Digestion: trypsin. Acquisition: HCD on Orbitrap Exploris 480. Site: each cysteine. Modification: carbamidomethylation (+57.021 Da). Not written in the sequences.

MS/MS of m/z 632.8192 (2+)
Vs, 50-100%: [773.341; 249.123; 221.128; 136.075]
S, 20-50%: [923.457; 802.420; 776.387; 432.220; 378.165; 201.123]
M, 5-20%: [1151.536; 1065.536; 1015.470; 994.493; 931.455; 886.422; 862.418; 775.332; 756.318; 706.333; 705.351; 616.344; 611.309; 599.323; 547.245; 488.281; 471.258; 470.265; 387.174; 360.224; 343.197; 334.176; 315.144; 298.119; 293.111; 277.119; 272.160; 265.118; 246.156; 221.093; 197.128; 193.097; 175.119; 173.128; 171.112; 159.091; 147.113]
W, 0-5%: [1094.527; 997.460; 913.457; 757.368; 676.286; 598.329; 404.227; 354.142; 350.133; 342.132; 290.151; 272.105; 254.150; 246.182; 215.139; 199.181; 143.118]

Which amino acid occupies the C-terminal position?
Lysine, K.

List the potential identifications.
LGYEWQQNVK
Confidence: very strong

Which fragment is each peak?
136.075: immonium Y
143.118: a2
147.113: y1
159.091: immonium W
171.112: b2
246.182: y2
334.176: b3
343.197: y3-NH3
350.133: internal-GYE
360.224: y3
471.258: y4-NH3
488.281: y4
616.344: y5
802.420: y6
913.457: y7-H2O
931.455: y7
1094.527: y8
1151.536: y9
Probably co-isolated: TFEIPEDGEAR (2+, m/z 632.30): y1 175.119, y2 246.156, b2 249.123, b3 378.165, y4 432.220, y5 547.245, y6 676.286, y7 773.341, y8 886.422, y9 1015.470